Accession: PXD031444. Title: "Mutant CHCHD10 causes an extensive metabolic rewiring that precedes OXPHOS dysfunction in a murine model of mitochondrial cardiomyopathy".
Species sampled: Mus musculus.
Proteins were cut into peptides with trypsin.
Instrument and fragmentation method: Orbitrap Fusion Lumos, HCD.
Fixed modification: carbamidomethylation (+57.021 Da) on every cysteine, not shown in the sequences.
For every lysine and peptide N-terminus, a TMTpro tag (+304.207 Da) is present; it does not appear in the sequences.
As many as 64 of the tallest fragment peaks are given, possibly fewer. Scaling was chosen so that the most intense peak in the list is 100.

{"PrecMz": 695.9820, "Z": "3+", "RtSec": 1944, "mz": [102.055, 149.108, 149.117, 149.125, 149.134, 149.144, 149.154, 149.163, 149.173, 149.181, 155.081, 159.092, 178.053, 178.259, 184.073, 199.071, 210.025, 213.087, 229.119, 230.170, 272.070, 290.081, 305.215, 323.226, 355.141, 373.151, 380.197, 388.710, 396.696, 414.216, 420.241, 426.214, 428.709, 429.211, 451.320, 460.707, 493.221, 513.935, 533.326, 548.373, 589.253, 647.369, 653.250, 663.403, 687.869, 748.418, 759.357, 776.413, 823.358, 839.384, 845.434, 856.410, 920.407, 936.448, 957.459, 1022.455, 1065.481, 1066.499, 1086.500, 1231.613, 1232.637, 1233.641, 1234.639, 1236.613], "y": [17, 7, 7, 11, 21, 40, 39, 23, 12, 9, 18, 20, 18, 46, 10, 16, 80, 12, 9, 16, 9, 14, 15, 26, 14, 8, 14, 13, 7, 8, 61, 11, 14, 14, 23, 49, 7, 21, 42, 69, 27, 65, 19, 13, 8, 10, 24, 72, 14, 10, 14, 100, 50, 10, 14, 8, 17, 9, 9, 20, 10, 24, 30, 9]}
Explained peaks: y4 at 493.22, y5 +C at 653.25, y7 +GI at 823.36, y8 +P at 920.41, y8 2+ at 460.71, b1 +D at 420.24, b2 +I at 533.33, b3 +N at 647.37, b4 +E at 776.41, b5 +C at 936.45, b6 +E at 1065.48, y5-CH4SO at 589.25, y7-CH4SO at 759.36, y8-CH4SO at 856.41, y8-CH4SO 2+ at 428.71, y9-CH4SO at 957.46, y10-CH4SO at 1086.50, a4 at 748.42, immonium E at 102.06, tag ion at 305.22, y8-CH4SO 2+ 13C at 429.21
Leading candidate: DINECETPGICM[+15.9949]NGR, 0.99
Formula: C76[13C]7H137N23[15N]2O31S3
Monoisotopic mass: 2084.9250 Da
Error: -0.4 ppm
Explained intensity: 45%
Cleavages seen: 10 of 14
Protein: Fibrillin-1 (Fbn1, Q61554)
Position in protein: 615-629
Observed mass: 2084.924 Da